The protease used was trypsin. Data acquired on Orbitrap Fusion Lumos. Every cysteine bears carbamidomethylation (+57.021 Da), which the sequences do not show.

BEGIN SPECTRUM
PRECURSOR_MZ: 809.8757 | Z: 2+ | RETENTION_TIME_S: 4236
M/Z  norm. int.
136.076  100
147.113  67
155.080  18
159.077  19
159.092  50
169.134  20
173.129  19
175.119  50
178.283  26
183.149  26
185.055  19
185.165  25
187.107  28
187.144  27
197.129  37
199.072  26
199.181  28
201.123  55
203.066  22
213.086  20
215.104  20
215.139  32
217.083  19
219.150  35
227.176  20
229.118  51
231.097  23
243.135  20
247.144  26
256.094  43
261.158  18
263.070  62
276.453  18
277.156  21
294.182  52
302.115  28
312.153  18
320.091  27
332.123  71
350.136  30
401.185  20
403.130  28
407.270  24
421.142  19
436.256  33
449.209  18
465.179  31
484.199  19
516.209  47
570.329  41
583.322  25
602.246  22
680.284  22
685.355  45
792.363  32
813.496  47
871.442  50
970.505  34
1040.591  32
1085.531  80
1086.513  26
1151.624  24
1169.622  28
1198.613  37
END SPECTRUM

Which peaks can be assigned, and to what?
147.113: y1
294.182: y2
407.270: y3
570.329: y4
685.355: y5
871.442: y6
970.505: y7
1085.531: y8
1198.613: y9
263.070: b2
320.091: b3
421.142: b4
277.156: y2-NH3
199.072: b2-CH4SO
256.094: b3-CH4SO
403.130: b4-H2O
516.209: b5-H2O
401.185: int. DVW
465.179: int. WDY
136.076: imm(Y)
159.092: imm(W)

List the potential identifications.
M(ox)DGTLDVWDYLFK
Probability: 99%
Could also be: none